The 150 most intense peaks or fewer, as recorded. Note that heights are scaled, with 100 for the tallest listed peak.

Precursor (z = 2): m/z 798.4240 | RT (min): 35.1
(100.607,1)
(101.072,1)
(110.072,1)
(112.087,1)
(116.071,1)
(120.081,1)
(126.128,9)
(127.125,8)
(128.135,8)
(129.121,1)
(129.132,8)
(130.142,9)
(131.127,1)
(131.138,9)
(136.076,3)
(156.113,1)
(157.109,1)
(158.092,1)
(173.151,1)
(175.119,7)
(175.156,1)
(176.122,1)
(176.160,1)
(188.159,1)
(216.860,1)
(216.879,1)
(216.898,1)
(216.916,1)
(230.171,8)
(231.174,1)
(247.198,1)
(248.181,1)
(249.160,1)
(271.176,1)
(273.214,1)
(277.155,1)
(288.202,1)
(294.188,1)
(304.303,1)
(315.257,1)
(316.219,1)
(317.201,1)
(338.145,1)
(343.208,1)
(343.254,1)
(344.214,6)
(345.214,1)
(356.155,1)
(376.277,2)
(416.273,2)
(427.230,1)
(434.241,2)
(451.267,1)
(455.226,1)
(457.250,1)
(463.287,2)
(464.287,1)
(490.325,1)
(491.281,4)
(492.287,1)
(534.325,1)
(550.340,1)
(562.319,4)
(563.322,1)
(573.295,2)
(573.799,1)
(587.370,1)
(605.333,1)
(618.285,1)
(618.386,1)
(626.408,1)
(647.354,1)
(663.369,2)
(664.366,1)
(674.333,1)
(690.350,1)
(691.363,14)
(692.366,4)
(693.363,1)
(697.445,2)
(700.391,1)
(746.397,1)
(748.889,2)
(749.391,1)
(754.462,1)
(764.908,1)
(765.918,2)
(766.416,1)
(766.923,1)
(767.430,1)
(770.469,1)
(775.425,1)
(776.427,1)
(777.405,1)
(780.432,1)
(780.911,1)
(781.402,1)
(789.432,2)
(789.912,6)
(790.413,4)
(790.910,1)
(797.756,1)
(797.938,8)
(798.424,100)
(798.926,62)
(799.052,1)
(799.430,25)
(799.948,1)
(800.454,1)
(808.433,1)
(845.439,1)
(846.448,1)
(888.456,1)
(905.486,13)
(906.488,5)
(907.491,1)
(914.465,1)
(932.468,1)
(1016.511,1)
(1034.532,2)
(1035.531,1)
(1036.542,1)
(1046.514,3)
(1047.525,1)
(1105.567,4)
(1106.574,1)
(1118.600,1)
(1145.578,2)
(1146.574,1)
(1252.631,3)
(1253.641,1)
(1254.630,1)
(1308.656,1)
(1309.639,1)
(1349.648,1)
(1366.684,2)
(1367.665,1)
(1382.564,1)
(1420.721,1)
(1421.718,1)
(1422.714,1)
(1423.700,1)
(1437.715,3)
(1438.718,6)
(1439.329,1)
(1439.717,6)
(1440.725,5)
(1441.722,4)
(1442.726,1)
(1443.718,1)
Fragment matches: 175.119 y1, 288.202 y2, 451.267 y3, 550.340 y4, 808.433 y7, 905.486 y8, 1034.532 y9, 1105.567 y10, 1252.631 y11, 344.214 b1, 491.281 b2, 562.319 b3, 691.363 b4, 845.439 b6, 932.468 b7, 1046.514 b8, 1145.578 b9, 1308.656 b10, 1421.718 b11, 157.109 y1-H2O, 158.092 y1-NH3, 271.176 y2-NH3, 434.241 y3-NH3, 647.354 y5-NH3, 888.456 y8-NH3, 1016.511 y9-H2O, 674.333 b4-NH3, 914.465 b7-H2O, 316.219 a1, 463.287 a2, 534.325 a3, 663.369 a4, 789.912 precursor-NH3++, 798.424 precursor++, 249.160 int(YL-CO), 277.155 int(YL), 356.155 int(PGSN), 455.226 int(PGSNV), 618.285 int(PGSNVY), 112.087 immonium R-NH3, 120.081 immonium F, 136.076 immonium Y, 230.171 intact tag, 126.128 reporter, 127.125 reporter, 128.135 reporter, 129.132 reporter, 130.142 reporter, 131.138 reporter, 176.122 y1 13C, 231.174 intact tag 13C, 345.214 b1 13C, 464.287 a2 13C, 492.287 b2 13C, 563.322 b3 13C, 692.366 b4 13C, 693.363 b4 13C2, 790.413 precursor-NH3++ 13C, 790.910 precursor-NH3++ 13C2, 798.926 precursor++ 13C, 799.430 precursor++ 13C2, 846.448 b6 13C, 906.488 y8 13C, 907.491 y8 13C2, 1035.531 y9 13C, 1036.542 y9 13C2, 1047.525 b8 13C, 1106.574 y10 13C, 1146.574 b9 13C, 1253.641 y11 13C, 1422.714 b11 13C
Assignment: (tmt)-NFAEPGSNVYLR (near certain)
Modifications: a TMT 6/10/11-plex tag on the N-terminus
Formula: C69[13C]4H111N18[15N]O21
Theoretical neutral mass: 1594.8306 Da
Precursor mass error: +1.8 ppm
Cleavages seen: 11 of 11
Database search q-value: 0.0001
Source protein: Glycogen debranching enzyme (Agl, A6HVA9)
Residues: 470-481
Organism: Rattus norvegicus
Neutral mass: 1594.833 Da
Order not shown by the fragments: none

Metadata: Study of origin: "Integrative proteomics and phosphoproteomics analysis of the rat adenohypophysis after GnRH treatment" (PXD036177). The origin of the sample is Rattus norvegicus. Protease for the digest: trypsin. Which instrument and fragmentation? Q Exactive HF and HCD.